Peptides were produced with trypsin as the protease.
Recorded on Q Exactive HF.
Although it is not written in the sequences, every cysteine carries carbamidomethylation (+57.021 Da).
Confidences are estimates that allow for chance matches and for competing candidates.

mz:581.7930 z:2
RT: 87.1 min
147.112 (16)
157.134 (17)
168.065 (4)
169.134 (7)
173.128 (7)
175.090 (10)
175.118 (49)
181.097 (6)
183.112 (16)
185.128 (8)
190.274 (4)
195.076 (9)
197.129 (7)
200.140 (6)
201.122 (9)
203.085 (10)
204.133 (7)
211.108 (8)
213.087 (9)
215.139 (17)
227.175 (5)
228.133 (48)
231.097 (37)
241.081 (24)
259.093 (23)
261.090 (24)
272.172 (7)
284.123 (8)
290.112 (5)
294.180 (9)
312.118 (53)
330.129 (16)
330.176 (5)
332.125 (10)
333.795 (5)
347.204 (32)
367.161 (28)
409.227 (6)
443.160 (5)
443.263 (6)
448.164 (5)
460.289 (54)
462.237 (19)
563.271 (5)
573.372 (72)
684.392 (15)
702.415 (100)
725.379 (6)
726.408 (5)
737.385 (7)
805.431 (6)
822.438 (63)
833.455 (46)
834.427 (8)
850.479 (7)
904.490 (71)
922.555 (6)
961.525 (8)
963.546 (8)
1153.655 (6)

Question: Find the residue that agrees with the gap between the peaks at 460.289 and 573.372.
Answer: The difference is 113.083, which corresponds to leucine or isoleucine (L/I), residue mass 113.084.

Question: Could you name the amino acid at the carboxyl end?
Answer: Arginine, i.e. R.

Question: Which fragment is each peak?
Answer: 702.415 y6; 573.372 y5; 904.490 y8; 460.289 y4; 312.118 b3-H2O; 175.118 y1; 833.455 y7; 231.097 a2; 347.204 y3; 241.081 b2-H2O; 261.090 internal ME; 259.093 b2; 215.139 internal LT; 330.129 b3; 175.090 internal AM-CO; 332.125 internal EAM; 203.085 internal AM; 197.129 internal LT-H2O; 443.263 y4-NH3; 227.175 internal IL; 330.176 y3-NH3; 443.160 b4-H2O

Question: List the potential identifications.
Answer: EEAMEILTAR
Confidence in the match: near certain, 99%
Could also be: -

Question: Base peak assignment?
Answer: m/z 702.415 is assigned as y6, that is, the last 6 residues (EILTAR), charge 1+.

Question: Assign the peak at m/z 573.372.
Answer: The peak at m/z 573.372 is assigned to y5, which represents the last 5 residues (ILTAR), charge 1+.